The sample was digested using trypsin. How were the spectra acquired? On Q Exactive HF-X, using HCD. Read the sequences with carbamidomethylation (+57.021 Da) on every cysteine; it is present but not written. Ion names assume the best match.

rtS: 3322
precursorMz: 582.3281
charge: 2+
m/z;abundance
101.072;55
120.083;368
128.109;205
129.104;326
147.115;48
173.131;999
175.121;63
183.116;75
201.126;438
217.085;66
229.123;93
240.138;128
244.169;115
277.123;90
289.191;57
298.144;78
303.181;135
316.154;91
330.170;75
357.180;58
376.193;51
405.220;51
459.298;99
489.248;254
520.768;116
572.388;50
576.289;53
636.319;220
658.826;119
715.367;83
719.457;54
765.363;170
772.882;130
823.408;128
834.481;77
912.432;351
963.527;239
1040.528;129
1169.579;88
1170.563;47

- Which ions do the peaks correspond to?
  147.12 is y1 +K, 289.19 is y3 +AA, 459.30 is y5 +GL, 572.39 is y6 +L, 719.46 is y7 +F, 834.48 is y8 +N(deam), 963.53 is y9 +E, 201.13 is b2 +TV, 330.17 is b3 +E, 129.10 is y1-18, 183.12 is b2-18, 173.13 is a2, 229.12 is internal VE, 376.19 is internal N(deam)FL, 120.08 is immonium F

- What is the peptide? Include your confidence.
  TVEN(deam)FLGLAAK
Estimated probability: 0.99

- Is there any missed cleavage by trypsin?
  None present.

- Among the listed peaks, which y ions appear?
  y1, y3, y5, y6, y7, y8 and y9.

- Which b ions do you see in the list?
  b2 and b3.

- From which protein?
  Peptidyl-prolyl cis-trans isomerase (RAK27_00035, A0AAW9JKY5, Carnobacterium maltaromaticum), residues 39 to 49.